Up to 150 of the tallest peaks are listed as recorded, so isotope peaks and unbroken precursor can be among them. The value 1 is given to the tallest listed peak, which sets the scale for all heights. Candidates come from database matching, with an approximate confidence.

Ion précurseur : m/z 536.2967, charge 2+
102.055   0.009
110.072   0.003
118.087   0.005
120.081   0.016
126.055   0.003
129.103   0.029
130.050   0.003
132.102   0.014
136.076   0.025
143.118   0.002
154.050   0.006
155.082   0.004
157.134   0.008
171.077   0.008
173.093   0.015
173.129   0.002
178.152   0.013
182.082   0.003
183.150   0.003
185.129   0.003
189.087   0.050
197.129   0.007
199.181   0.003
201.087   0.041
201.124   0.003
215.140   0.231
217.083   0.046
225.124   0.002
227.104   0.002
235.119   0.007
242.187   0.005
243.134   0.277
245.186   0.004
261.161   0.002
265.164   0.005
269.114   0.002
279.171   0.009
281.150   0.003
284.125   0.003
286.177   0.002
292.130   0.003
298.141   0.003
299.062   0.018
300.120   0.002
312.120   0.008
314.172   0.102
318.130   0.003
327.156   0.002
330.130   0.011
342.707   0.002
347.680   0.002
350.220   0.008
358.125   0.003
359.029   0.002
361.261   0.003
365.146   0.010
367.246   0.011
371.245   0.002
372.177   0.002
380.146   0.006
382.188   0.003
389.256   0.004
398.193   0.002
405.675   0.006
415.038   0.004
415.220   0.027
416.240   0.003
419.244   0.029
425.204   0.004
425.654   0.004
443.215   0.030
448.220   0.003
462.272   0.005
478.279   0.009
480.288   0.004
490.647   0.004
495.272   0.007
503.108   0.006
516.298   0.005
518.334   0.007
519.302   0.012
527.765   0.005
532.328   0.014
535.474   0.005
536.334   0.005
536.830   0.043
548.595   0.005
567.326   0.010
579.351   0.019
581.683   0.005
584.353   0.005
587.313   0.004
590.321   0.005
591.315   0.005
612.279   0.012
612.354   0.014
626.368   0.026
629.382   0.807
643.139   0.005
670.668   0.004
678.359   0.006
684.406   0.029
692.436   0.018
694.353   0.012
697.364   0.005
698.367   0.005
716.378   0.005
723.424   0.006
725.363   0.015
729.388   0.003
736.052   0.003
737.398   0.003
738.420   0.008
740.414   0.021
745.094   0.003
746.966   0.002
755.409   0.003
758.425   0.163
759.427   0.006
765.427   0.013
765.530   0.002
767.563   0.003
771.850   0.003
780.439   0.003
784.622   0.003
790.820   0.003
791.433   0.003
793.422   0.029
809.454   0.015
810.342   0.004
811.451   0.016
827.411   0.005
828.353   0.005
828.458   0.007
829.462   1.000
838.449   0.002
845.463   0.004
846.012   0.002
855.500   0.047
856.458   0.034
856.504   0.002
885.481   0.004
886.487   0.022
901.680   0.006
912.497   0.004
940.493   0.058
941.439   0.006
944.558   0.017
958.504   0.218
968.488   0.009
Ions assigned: 132.102 y1 +L; 419.244 y3 +RM; 532.328 y4 +I; 629.382 y5 +P; 758.425 y6 +E; 829.462 y7 +A; 958.504 y8 +E; 243.134 b2 +LE; 314.172 b3 +A; 443.215 b4 +E; 809.454 b7 +PIR; 940.493 b8 +M; 612.354 y5-NH3; 740.414 y6-H2O; 811.451 y7-H2O; 225.124 b2-H2O; 425.204 b4-H2O; 215.140 a2; 286.177 a3; 415.220 a4; 912.497 a8; 173.093 int(EA-CO); 201.087 int(EA); 227.104 int(EP); 298.141 int(AEP); 312.120 int(EAE-H2O); 330.130 int(EAE); 367.246 int(PIR); 102.055 imm E; 759.427 y6 iso1
ID: LEAEPIRML, 0.99
Calculated monoisotopic mass: 1070.5794 Da; Share of listed intensity explained: 76%; Source protein: Meiotic recombination protein REC8 homolog (REC8, O95072); Position in protein: 197-205
Likely interfering peptide: SETEPHFIL, charge 2, m/z 536.77; its peaks: 217.083 b2; 245.186 y2; 318.130 b3; 626.368 y5; 755.409 y6; 828.353 b7; 856.458 y7; 941.439 b8

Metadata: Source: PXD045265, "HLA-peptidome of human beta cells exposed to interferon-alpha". The sample was taken from Homo sapiens. Sample conditions: strain: ECN90 beta-cell line; material: pancreatic beta cells; treatment: interferon-alpha; fraction: odd HPLC fractions pool. Measurement was carried out with no protease digestion. Acquired on Q Exactive HF.